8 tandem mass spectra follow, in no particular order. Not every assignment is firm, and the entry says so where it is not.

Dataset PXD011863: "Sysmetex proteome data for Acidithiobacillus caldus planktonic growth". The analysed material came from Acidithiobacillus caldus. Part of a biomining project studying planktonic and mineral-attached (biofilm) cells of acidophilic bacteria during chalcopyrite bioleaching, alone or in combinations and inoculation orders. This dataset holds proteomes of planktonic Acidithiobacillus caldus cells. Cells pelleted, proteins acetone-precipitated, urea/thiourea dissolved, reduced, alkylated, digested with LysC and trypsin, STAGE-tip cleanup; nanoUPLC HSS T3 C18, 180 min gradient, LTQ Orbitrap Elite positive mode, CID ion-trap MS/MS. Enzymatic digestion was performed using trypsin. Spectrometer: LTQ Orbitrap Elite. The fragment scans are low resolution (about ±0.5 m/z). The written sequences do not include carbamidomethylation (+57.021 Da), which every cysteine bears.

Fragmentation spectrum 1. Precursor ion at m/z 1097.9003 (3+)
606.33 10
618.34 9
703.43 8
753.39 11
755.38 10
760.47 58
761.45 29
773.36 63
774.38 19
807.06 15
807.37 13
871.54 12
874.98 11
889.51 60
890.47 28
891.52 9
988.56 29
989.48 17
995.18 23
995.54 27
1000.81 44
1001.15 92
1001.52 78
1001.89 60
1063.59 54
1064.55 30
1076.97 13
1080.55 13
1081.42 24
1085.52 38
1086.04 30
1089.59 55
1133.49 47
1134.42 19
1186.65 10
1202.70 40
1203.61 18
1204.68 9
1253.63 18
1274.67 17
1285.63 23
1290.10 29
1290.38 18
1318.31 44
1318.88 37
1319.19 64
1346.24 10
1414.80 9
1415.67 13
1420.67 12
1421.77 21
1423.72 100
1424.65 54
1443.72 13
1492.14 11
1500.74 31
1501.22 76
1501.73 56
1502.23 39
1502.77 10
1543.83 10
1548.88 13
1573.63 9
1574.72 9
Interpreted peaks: 703.43 y6; 760.47 y7 +G; 889.51 y8 +E; 988.56 y9 +V; 1089.59 y10 +T; 1202.70 y11 +L; 1420.67 y13 +SM; 1548.88 y14 +Q; 874.98 y16 2+ +SL; 1274.67 y23 2+; 1501.22 y27 2+; 1001.15 y27 3+; 1085.52 b9; 1414.80 b12 +ETV; 1543.83 b13 +E; 1573.63 b28 2+; 871.54 y8-H2O; 807.06 b14-H2O 2+; 1186.65 a10; 761.45 y7 M+1; 890.47 y8 M+1; 989.48 y9 M+1; 1203.61 y11 M+1
Peptide call: YQPQLDALRETVESLQSMLTVEGGTERLK
P(correct): 0.99
Modified residues: none
Molecular formula: C141H235N39O49S
Calculated monoisotopic mass: 3290.6817 Da
Error: -0.8 ppm
Protein: Uncharacterized protein (BAE27_08040, A0A1E7YMT1)

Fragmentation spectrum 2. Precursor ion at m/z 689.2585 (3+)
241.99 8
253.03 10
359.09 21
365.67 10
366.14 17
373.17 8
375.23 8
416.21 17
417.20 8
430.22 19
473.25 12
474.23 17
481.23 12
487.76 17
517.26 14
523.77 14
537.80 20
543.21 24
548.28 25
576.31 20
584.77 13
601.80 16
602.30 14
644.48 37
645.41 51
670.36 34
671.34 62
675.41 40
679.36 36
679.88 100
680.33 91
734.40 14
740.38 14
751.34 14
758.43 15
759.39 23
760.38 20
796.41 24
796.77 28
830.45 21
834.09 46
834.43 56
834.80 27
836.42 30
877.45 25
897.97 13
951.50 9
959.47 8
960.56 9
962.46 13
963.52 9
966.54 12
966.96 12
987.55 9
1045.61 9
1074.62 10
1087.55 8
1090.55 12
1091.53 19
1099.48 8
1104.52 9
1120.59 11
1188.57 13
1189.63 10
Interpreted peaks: none made
Peptide call: no peptide assigned

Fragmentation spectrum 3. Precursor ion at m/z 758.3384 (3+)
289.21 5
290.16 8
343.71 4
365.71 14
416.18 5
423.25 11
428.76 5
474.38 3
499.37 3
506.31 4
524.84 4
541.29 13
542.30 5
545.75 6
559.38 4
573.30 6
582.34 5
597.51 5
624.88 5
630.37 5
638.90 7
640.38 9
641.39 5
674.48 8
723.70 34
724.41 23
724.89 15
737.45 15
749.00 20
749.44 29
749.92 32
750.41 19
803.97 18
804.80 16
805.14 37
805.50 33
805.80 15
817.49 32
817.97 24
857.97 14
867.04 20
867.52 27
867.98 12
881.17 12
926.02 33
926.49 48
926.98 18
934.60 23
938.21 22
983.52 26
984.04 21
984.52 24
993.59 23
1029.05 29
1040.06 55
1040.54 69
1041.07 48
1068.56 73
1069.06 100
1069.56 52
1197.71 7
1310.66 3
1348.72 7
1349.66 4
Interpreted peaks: none made
Peptide call: unassigned

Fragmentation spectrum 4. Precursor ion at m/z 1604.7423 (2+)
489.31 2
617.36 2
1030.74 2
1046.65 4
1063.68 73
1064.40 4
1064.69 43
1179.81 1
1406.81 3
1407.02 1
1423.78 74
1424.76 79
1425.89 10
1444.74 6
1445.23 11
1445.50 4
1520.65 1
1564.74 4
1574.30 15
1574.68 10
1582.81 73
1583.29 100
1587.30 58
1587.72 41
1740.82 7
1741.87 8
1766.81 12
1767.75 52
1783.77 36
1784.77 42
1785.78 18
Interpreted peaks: 1784.77 y14; 1424.76 b14; 1587.72 b15 +Y; 1766.81 y14-H2O; 1767.75 y14-NH3; 1406.81 b14-H2O; 1425.89 b14 M+1; 1785.78 y14 M+1
Peptide call: LNLDPEDTLEVGAGYDHEDLDDRWPPAR
P(correct): 0.50

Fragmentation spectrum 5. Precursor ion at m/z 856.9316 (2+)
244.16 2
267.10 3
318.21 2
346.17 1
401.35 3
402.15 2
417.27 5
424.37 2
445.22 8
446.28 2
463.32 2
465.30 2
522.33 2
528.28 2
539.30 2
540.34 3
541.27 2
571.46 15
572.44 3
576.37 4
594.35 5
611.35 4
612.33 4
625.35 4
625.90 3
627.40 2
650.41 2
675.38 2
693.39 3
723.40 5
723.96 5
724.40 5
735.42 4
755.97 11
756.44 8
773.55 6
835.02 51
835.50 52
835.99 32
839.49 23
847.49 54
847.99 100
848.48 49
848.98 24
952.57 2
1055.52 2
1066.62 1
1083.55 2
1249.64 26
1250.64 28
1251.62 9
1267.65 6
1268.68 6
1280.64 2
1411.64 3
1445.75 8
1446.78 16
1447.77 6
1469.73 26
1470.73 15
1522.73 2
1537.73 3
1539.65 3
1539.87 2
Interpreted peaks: none made
Peptide call: unknown

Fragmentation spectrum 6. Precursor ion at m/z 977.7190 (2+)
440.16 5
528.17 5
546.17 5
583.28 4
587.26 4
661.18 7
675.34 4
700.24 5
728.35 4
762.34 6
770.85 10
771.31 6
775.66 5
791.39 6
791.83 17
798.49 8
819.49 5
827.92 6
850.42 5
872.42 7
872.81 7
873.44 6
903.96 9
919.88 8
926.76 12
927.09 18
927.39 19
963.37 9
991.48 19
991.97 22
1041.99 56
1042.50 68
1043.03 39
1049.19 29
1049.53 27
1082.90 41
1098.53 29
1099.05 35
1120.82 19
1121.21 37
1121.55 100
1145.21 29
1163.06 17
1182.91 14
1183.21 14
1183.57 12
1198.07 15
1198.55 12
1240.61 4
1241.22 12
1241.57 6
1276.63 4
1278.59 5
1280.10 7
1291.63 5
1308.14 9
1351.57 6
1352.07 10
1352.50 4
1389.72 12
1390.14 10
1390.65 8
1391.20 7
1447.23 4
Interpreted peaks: none made
Peptide call: no reliable match

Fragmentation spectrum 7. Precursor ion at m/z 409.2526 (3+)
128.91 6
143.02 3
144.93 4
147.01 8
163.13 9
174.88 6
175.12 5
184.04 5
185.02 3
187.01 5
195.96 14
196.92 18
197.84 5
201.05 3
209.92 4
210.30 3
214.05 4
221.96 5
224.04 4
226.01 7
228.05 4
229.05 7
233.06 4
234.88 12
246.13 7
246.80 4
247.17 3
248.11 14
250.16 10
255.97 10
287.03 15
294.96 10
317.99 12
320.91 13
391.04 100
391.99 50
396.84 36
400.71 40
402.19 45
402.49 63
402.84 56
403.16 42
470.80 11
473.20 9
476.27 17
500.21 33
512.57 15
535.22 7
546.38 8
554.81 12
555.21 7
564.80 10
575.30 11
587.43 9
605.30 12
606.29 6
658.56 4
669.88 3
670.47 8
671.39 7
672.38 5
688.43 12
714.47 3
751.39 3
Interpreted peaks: none made
Peptide call: no reliable match

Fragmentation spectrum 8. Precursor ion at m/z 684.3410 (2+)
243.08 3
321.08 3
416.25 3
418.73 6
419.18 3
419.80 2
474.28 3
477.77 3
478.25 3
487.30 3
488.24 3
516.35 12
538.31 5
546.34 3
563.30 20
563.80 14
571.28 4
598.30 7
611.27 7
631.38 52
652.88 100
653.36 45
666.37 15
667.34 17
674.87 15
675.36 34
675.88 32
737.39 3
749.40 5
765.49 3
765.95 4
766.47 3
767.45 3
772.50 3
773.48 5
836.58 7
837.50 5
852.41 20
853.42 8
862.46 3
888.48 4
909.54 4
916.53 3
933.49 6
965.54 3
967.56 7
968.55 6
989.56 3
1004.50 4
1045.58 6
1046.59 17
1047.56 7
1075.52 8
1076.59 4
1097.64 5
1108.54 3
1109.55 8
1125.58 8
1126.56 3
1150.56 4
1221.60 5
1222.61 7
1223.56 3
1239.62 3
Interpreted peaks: none made
Peptide call: no reliable match